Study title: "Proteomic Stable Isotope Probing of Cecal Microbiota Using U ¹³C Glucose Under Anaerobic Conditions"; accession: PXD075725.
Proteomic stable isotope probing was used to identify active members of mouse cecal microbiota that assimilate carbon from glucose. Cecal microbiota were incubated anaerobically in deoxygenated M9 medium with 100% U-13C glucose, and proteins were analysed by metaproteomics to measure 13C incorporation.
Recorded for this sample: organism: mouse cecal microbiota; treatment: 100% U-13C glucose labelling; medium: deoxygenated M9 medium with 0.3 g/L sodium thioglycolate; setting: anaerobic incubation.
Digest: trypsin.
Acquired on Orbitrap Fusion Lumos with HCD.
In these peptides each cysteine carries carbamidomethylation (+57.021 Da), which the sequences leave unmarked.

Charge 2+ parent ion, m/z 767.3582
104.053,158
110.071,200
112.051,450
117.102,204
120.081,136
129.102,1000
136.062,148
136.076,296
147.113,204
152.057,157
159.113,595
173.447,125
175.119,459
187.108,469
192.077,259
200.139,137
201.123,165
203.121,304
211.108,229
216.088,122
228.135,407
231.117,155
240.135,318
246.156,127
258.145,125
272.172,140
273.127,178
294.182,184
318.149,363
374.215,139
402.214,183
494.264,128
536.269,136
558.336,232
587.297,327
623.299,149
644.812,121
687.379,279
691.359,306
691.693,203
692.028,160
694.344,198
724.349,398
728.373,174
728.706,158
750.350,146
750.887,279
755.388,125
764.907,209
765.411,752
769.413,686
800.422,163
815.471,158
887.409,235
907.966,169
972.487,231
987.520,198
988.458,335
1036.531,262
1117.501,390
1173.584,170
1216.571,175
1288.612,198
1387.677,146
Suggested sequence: SVMVETYTSSNTSK, 99%
Modifications: none
Elemental formula: C63H104N16O26S
Monoisotopic mass: 1532.7028 Da
Share of listed intensity explained: 30%
Bonds covered: 9 of 13
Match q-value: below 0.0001
Peak identities:
104.05,imm(M)
129.10,y1-H2O
136.08,imm(Y)
147.11,y1
159.11,a2
187.11,b2
318.15,b3
536.27,y5
623.30,y6
724.35,y7
887.41,y8
988.46,y9
1117.50,y10
1216.57,y11